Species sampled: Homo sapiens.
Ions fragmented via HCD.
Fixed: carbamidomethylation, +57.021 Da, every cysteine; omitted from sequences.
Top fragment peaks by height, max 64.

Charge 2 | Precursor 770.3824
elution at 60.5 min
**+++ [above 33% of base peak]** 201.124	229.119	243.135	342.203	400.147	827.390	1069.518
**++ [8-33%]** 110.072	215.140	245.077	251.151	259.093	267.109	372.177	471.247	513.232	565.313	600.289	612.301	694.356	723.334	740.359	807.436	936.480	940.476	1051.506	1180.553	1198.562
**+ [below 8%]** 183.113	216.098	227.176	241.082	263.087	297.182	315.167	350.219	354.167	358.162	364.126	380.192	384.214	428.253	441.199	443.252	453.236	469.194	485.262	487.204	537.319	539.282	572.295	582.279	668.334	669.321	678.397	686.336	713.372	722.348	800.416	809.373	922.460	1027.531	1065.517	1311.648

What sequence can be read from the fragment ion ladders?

The neutral mass calculated from the precursor m/z 770.3824 and charge 2+ is 1538.750 Da.

Start at 19.018 (water plus a proton) and follow the y series from the C-terminus:
y2 263.087: +244.069 = possibly D + E, or M(+15.99) + P (order not shown)
y3 400.147: +137.060 = H
y4 513.232: +113.085 = L/I
y5 612.301: +99.069 = V
y6 740.359: +128.058 = Q
y7 827.390: +87.031 = S
y8 940.476: +113.086 = L/I
y9 1069.518: +129.042 = E
y10 1198.562: +129.044 = E
y11 1311.648: +113.086 = L/I
The whole peptide (MH+) lies 228.11 above the last y ion, matching possibly D + L/I, or E + V, or M + P (order not shown)

Here is the b series, read from the N-terminus and starting from a proton (1.007):
b2 229.119: +228.112 = possibly D + L/I, or E + V, or M + P (order not shown)
b3 342.203: +113.084 = L/I
b4 471.247: +129.044 = E
b5 600.289: +129.042 = E
b6 713.372: +113.083 = L/I
b? 1027.531: +314.159 = possibly K + W (order not shown)

These singly charged ions give only part of the sequence: <228.112>LEELSQVLH<244.069>. Leu and Ile weigh the same, so both are written L.

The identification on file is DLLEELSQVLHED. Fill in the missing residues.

The gap of 228.112 is DL, calculated 228.111.
The gap of 244.069 is ED, calculated 244.070.
Calculated mass 1538.746 Da; observed 1538.750 Da.

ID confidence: 0.99
What each peak is:
b2 229.119
y3 400.147
a2 201.124
y7 827.390
internal LE 243.135
b3 342.203
y9 1069.518
y4 513.232
y10 1198.562
y8 940.476
internal LEE 372.177
y5 612.301
b5 600.289
b4 471.247
internal LH 251.151
internal HE 267.109
internal LE-CO 215.140
internal EE 259.093
y2-H2O 245.077
y6-NH3 723.334
y6 740.359
y9-H2O 1051.506
y10-H2O 1180.553
immonium H 110.072
b6 713.372
y11 1311.648
internal LHE 380.192
b5-H2O 582.279
internal LLEE 485.262
internal SQV 315.167
internal VLH 350.219
y6-H2O 722.348
a5 572.295
b4-H2O 453.236
internal SQ 216.098
internal LEE-H2O 354.167
a4 443.252
internal LSQV 428.253
b9 1027.531
internal EE-H2O 241.082
y2 263.087
internal LL 227.176
y7-H2O 809.373
y8-H2O 922.460